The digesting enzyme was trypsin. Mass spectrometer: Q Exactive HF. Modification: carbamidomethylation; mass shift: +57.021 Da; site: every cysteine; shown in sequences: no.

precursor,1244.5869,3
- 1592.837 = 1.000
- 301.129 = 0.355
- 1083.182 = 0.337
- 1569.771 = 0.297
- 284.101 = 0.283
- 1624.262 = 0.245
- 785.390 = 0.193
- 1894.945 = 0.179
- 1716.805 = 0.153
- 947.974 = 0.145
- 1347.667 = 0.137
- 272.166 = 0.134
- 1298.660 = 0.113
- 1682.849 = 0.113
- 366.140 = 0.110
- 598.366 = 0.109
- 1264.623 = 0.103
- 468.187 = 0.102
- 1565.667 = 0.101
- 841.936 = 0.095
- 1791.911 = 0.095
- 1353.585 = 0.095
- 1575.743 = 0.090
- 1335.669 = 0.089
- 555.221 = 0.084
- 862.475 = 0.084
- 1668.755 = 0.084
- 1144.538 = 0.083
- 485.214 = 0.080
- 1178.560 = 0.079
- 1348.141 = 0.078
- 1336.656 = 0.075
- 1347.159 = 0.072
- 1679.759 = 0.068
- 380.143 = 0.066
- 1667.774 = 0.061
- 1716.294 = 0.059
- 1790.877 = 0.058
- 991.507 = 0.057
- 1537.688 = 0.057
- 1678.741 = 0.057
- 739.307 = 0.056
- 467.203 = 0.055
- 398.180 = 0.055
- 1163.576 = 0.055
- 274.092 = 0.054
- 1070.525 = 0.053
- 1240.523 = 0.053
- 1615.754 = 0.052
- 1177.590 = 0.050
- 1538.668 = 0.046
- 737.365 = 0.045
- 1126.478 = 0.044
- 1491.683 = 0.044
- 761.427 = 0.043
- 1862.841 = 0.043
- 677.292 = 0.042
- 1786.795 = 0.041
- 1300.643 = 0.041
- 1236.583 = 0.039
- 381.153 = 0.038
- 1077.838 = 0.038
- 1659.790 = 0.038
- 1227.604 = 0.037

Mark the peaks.
598.366	y5
761.427	y6
862.475	y7
991.507	y8
1177.590	y9
1264.623	y10
1335.669	y11
1569.771	y13
785.390	y13^2
1682.849	y14
841.936	y14^2
1894.945	y16
947.974	y16^2
1347.159	y23^2
1491.683	y25^2
1575.743	y27^2
1624.262	y28^2
1667.774	y29^2
1716.294	y30^2
1144.538	y30^3
301.129	b2
398.180	b3
485.214	b4
1615.754	y28-17^2
284.101	b2-17
381.153	b3-17
467.203	b4-18
468.187	b4-17
555.221	int. PPACE
1347.667	y23^2 isotope
1716.805	y30^2 isotope

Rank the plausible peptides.
WNPSPPACEPNSCINLPDIPHASWETYPRPTK
Conf.: very high, 99%